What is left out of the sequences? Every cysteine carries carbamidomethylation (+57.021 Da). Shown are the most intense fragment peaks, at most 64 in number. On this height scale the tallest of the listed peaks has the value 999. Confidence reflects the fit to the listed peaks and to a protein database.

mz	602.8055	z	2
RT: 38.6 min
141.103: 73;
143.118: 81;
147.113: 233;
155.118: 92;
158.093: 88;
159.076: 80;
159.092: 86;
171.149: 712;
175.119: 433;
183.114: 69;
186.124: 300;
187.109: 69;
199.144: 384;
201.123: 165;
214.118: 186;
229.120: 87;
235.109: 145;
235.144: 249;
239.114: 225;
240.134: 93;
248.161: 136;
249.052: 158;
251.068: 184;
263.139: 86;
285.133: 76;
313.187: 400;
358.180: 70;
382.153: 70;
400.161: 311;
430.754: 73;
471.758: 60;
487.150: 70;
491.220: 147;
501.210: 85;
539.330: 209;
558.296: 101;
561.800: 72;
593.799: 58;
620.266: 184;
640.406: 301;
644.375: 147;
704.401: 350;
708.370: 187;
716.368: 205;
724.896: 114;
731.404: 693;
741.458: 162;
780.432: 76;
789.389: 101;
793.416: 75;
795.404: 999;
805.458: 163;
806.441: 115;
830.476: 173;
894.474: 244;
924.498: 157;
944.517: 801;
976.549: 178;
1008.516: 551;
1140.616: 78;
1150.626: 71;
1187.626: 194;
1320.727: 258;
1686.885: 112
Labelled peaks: {"y1+": 147.11, "y2+": 248.16, "y6+": 704.40, "y8++": 471.76, "b3+": 400.16, "b4+": 501.21, "y6-CH4SO+": 640.41, "y8-H2O+": 924.50, "b3-H2O+": 382.15, "a2+": 235.11, "precursor-H2O++": 593.80}
Peptide: DFHTPIM(ox)VTK, high
Error: +0.5 ppm; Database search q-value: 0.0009; From protein: PDZ and LIM domain protein 2 (PDLIM2, Q96JY6); Position in protein: 22-31; Observed mass: 1203.596 Da; Order not fixed by the main ion series: D1-F2, P5-V8

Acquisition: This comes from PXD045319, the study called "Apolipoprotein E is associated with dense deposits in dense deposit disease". Sample species: Homo sapiens. Experimental condition: material: laser-microdissected glomeruli (FFPE kidney biopsy); clinical group: C3 glomerulonephritis. Protease: trypsin.